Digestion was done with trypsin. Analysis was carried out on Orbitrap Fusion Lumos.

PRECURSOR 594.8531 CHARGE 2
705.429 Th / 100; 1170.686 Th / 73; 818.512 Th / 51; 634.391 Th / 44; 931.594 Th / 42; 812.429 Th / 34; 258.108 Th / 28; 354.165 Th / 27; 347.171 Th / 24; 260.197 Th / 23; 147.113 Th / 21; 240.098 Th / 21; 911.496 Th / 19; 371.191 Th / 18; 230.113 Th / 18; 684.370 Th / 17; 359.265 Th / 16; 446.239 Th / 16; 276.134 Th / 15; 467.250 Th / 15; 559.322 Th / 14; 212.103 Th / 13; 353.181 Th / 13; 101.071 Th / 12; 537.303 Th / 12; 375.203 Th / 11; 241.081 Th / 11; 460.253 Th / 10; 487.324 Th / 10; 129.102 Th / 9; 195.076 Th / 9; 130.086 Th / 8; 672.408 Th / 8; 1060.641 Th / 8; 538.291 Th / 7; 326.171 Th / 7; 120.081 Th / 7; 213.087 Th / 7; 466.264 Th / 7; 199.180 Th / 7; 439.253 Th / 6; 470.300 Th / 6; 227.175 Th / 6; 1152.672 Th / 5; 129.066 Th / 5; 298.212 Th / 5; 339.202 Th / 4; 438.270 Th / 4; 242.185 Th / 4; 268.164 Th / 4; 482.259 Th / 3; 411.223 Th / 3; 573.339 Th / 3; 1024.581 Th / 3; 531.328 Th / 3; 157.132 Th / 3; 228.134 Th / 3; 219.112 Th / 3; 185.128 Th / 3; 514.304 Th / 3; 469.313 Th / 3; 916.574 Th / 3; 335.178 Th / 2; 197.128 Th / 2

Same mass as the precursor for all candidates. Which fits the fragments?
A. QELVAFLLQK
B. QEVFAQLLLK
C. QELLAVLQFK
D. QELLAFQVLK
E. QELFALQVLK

Answer: D
Counting the matched b and y ions gives 6 for A, 5 for B, 8 for C, 11 for D and 9 for E.

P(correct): 0.99
Explained peaks: 101.071 a1 | 120.081 imm F | 129.102 y1-H2O | 130.086 y1-NH3 | 147.113 y1 | 157.132 int LA-CO | 185.128 int LA | 199.180 int LL-CO | 219.112 int AF | 227.175 int LL | 228.134 int QV | 230.113 a2 | 240.098 b2-H2O | 241.081 b2-NH3 | 242.185 y2-H2O | 258.108 b2 | 260.197 y2 | 276.134 int FQ | 298.212 int LLA | 347.171 int AFQ | 353.181 b3-H2O | 354.165 b3-NH3 | 359.265 y3 | 371.191 b3 | 375.203 int FQV | 446.239 int AFQV | 460.253 int LAFQ | 466.264 b4-H2O | 467.250 b4-NH3 | 469.313 y4-H2O | 470.300 y4-NH3 | 487.324 y4 | 537.303 b5-H2O | 538.291 b5-NH3 | 634.391 y5 | 684.370 b6-H2O | 705.429 y6 | 812.429 b7-H2O | 818.512 y7 | 911.496 b8-H2O | 931.594 y8 | 1024.581 b9-H2O | 1060.641 y9